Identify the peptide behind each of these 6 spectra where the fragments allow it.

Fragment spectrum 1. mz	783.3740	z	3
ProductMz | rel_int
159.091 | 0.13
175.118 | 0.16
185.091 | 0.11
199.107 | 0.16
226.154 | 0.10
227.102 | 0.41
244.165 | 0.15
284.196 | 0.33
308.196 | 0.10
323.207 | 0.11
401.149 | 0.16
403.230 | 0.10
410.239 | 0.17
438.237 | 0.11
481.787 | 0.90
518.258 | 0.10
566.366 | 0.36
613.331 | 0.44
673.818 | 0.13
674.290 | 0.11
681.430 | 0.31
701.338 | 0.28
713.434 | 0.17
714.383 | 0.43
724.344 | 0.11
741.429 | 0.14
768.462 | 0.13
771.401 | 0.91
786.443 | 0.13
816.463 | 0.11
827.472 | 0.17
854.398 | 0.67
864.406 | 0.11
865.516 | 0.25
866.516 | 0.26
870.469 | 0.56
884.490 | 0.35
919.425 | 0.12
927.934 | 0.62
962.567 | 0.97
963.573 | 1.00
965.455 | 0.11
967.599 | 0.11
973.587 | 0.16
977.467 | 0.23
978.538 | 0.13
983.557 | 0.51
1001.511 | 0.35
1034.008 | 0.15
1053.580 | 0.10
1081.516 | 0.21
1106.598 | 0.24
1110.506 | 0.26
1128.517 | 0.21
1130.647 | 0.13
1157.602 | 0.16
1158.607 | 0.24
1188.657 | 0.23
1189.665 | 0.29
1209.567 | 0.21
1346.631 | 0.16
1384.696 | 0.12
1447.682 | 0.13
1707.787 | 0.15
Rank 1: EGC[Carbamidomethyl]E[Methyl]AIVDTGTSLMVGPVDEVR
ID confidence: 0.20
Close rivals: E[Methyl]GC[Carbamidomethyl]EAIVDTGTSLMVGPVDEVR 0.15
Assignments, assuming the first:
ion	m/z
y1	175.118
y3	403.230
y4	518.258
y6	714.383
y7	771.401
y8	870.469
y9	1001.511

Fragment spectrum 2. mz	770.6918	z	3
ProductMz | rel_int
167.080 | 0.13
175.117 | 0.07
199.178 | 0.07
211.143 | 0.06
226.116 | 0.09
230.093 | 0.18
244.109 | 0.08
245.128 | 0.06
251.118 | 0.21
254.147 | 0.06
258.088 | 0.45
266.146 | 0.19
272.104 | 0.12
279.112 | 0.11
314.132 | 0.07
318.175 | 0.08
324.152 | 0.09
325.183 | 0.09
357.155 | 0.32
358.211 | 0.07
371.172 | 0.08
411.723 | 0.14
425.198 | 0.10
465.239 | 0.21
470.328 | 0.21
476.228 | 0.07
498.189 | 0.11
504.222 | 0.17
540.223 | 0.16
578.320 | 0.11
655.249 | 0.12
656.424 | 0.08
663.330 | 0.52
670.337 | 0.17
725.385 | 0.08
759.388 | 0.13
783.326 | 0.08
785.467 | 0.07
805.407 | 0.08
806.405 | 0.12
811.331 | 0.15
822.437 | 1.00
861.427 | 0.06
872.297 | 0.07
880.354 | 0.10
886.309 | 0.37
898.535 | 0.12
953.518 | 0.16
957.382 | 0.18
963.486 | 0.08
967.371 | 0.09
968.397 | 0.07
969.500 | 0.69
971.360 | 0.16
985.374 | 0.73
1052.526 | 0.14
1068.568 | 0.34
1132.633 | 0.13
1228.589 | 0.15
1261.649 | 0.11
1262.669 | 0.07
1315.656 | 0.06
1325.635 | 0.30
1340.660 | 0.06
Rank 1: C[Carbamidomethyl]PPE[Methyl]TDDGVPC[Carbamidomethyl]VFPFIFNGK
ID confidence: 0.55
Close rivals: C[Carbamidomethyl]PPETD[Methyl]DGVPC[Carbamidomethyl]VFPFIFNGK 0.15; C[Carbamidomethyl]PPETDD[Methyl]GVPC[Carbamidomethyl]VFPFIFNGK 0.15
Protein match: Cation-independent mannose-6-phosphate receptor (IGF2R, P11717)
Assignments, assuming the first:
ion	m/z
y3	318.175
y4	465.239
y5	578.320
y6	725.385
y7	822.437
y7++	411.723
y8	969.500
y9	1068.568
y10	1228.589
y11	1325.635
y11++	663.330
b2	258.088
b4	498.189
b8	886.309
b9	985.374
y7-NH3	805.407
b9-H2O	967.371
a2	230.093
a9	957.382
int GVP	254.147
int VPC[Carbamidomethyl]	357.155
int PC[Carbamidomethyl]VF	504.222

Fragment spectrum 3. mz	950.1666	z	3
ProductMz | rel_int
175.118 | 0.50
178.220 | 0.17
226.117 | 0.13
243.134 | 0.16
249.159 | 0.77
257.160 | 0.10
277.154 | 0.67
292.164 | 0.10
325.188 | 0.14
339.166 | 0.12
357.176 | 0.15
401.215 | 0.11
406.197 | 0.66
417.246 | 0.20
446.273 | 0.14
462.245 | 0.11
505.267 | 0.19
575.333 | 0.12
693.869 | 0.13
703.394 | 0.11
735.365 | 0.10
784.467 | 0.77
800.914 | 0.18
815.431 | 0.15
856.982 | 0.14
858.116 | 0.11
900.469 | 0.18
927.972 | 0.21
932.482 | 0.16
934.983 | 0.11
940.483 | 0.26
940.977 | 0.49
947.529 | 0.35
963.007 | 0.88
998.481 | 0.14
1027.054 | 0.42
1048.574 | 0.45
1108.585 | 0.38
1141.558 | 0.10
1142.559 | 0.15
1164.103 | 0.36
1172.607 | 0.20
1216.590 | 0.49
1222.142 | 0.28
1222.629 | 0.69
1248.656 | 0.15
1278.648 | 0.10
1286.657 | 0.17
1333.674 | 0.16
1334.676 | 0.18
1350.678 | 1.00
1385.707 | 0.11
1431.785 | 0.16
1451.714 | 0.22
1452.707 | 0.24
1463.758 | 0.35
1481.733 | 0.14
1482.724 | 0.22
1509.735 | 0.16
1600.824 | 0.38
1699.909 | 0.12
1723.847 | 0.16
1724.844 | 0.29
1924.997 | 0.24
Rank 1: not identified

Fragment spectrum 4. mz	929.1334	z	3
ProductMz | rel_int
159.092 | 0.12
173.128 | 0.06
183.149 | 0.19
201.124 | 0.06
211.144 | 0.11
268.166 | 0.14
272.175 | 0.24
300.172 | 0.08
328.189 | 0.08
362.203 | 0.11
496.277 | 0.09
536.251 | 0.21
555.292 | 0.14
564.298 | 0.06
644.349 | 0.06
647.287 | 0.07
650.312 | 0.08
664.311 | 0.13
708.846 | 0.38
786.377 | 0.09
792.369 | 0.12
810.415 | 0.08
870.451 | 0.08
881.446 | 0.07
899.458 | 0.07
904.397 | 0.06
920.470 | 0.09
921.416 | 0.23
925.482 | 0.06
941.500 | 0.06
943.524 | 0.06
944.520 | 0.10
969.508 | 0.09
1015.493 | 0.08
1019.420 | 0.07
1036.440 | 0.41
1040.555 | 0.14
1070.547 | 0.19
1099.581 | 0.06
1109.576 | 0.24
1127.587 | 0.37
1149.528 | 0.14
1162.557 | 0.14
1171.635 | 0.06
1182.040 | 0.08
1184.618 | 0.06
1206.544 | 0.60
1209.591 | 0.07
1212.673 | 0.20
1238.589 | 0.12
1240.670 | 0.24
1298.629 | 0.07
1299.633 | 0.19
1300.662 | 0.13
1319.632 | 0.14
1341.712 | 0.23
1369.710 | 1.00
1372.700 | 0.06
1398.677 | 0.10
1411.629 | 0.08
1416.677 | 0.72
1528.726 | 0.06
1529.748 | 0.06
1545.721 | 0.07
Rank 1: WLSTRPEVASIEPLGLDEQQC[Propionamide]SQK
ID confidence: 0.75
Close rivals: -
Assignments:
ion	m/z
y3	362.203
y4	536.251
y5	664.311
y6	792.369
y7	921.416
y8	1036.440
y9	1149.528
y10	1206.544
y11	1319.632
y12	1416.677
y12++	708.846
y13	1545.721
b2	300.172
b5	644.349
b7	870.451
b8	969.508
b9	1040.555
b10	1127.587
b10++	564.298
b11	1240.670
b12	1369.710
y5-NH3	647.287
y7-NH3	904.397
y8-NH3	1019.420
y12-H2O	1398.677
b10-H2O	1109.576
b10-H2O++	555.292
b15-NH3++	810.415
a2	272.175
a11	1212.673
a12	1341.712
int LS-CO	173.128
int PL-CO	183.149
int LS	201.124
int PL	211.144
int PLG	268.166
int PLGLD	496.277
imm W	159.092

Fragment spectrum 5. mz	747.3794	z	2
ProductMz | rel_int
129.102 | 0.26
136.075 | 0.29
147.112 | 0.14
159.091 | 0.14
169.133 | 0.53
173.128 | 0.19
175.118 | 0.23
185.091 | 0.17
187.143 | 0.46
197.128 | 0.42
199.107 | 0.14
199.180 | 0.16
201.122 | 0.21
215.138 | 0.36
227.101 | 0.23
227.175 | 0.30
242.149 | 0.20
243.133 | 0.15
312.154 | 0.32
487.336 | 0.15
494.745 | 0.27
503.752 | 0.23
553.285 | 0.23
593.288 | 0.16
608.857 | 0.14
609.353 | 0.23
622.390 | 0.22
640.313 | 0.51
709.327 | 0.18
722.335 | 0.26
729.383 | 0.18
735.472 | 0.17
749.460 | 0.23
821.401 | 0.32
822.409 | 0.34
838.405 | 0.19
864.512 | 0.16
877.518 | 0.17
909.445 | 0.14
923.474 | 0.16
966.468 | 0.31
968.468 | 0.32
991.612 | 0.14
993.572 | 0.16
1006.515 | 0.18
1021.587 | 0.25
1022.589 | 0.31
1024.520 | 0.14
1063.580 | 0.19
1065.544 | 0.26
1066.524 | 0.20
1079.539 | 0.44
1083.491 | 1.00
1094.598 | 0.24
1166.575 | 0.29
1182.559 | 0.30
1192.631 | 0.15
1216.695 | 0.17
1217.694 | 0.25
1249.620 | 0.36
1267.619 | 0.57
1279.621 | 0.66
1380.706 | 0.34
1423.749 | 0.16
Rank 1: TLPVDFVEC[Propionamide]LMR
ID confidence: 0.70
Close rivals: -
Assignments:
ion	m/z
y1	175.118
y4	593.288
y5	722.335
y6	821.401
y7	968.468
y8	1083.491
y9	1182.559
y10	1279.621
y10++	640.313
b2	215.138
b2-H2O	197.128
a2	187.143
int PVD	312.154
y6 M+1	822.409

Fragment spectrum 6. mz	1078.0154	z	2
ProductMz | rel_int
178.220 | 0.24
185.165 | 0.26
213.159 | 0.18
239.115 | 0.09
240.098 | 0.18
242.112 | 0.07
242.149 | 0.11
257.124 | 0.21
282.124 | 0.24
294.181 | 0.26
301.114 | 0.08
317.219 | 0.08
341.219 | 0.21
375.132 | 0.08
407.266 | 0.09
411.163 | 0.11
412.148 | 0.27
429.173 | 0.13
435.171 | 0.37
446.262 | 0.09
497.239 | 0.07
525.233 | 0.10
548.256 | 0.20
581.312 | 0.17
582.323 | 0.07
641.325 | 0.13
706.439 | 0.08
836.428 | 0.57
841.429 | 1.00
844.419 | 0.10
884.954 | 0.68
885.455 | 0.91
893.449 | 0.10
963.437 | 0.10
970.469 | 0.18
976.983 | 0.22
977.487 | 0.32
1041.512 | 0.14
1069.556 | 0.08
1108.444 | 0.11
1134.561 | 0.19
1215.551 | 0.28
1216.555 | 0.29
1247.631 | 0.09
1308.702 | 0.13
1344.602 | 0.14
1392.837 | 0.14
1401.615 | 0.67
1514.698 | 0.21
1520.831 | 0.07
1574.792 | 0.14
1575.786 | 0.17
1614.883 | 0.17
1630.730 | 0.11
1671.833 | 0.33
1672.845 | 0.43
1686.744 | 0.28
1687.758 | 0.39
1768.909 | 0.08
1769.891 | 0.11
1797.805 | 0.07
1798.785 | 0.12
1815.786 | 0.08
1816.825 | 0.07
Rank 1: VLQQGDIGEC[Carbamidomethyl]AEPYM[Carbamidomethyl]IFK
ID confidence: 0.45
Close rivals: VLQQGDIGEC[Carbamidomethyl]AE[Carbamidomethyl]PYMIFK 0.25
Assignments, assuming the first:
ion	m/z
y2	294.181
y3	407.266
y9	1215.551
y10	1344.602
y11	1401.615
y12	1514.698
y14	1686.744
b2	213.159
b3	341.219
b6	641.325
a2	185.165
int QGD	301.114
int QQGD	429.173
y9 M+1	1216.555
y14 M+1	1687.758

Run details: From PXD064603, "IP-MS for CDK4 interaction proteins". Sampled organism(s): Homo sapiens. Experimental condition: strain: HEK-293T; material: cells; genotype: Flag empty vector; treatment: anti-Flag immunoprecipitation; time: 48 h after transfection; extract: Flag M2-agarose pull-down, SDS-PAGE. The sample was digested using trypsin. Peptides were fragmented with HCD and the spectra were recorded on Orbitrap Fusion Lumos.